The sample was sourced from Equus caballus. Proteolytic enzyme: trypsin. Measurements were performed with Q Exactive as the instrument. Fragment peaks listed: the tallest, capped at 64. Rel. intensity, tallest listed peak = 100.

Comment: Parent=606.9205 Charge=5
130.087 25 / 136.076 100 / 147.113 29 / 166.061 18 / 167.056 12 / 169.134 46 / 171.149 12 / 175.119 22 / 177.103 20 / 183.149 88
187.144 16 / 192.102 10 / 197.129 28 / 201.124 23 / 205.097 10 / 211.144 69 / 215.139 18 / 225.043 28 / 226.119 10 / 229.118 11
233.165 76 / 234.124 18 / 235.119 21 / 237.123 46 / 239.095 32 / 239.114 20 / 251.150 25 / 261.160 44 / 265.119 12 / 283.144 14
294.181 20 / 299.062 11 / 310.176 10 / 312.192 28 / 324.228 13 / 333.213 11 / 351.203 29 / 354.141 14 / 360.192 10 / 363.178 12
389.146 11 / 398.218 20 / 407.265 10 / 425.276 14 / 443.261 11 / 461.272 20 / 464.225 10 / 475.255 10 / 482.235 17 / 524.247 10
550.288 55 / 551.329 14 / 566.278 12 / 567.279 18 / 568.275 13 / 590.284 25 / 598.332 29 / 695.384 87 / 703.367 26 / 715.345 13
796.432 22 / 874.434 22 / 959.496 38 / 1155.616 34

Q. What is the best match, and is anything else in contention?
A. IPITYDNGFLFIHTDKPVYTPHQSVK
Probability: 99%

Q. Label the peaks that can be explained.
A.
147.113,y1
333.213,y3
461.272,y4
598.332,y5
695.384,y6
796.432,y7
959.496,y8
1155.616,y10
211.144,b2
324.228,b3
425.276,b4
703.367,b6
874.434,b8
130.087,y1-17
443.261,y4-18
407.265,b4-18
183.149,a2
169.134,internal PV-28
177.103,internal GF-28
187.144,internal IT-28
197.129,internal PV
205.097,internal GF
215.139,internal IT
233.165,internal FL-28
235.119,internal PH
237.123,internal TY-28
239.114,internal HT
251.150,internal IH
261.160,internal FL
265.119,internal TY
294.181,internal PIT-18
312.192,internal PIT
354.141,internal HTD
360.192,internal PVY
363.178,internal PHQ
398.218,internal FIH
464.225,internal TPHQ
475.255,internal PITY
482.235,internal HTDK
590.284,internal PITYD
136.076,immonium Y

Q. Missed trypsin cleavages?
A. None were missed.